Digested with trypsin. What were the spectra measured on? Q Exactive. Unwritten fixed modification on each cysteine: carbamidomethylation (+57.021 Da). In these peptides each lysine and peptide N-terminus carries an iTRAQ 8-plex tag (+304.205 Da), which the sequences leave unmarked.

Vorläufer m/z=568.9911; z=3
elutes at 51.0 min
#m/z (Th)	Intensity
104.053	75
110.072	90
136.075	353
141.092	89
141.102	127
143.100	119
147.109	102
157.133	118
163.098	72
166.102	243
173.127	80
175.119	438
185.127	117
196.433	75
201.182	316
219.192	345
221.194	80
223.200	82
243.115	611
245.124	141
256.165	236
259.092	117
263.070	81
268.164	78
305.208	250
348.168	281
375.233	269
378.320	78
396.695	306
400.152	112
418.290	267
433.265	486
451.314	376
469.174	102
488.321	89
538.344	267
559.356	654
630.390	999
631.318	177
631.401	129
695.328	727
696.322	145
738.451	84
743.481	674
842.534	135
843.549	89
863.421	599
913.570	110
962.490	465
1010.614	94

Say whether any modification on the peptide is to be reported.
Yes, this peptide carries oxidation on M2.

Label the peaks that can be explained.
175.119 [y1+]; 375.233 [y3+]; 488.321 [y4+]; 559.356 [y5+]; 630.390 [y6+]; 743.481 [y7+]; 842.534 [y8+]; 913.570 [y9+]; 433.265 [b1+]; 695.328 [b3+]; 863.421 [b5+]; 962.490 [b6+]; 245.124 [y2-NH3+]; 157.133 [internal IA-CO]; 185.127 [internal IA]; 256.165 [internal IAA]; 263.070 [internal M[+15.9949]D]; 268.164 [internal PAV]; 104.053 [immonium M]

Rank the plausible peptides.
QM[+15.9949]DPAVIAAIISR (prob. 0.99)

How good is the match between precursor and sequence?
Against the calculated m/z of 568.9922, the error is -1.9 ppm.

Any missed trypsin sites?
None.

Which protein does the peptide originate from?
Lysozyme g (lysg, B5AC75), residues 60 to 72.

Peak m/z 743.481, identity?
The peak at m/z 743.481 comes from y7+, that is, the last 7 residues (IAAIISR), charge 1+.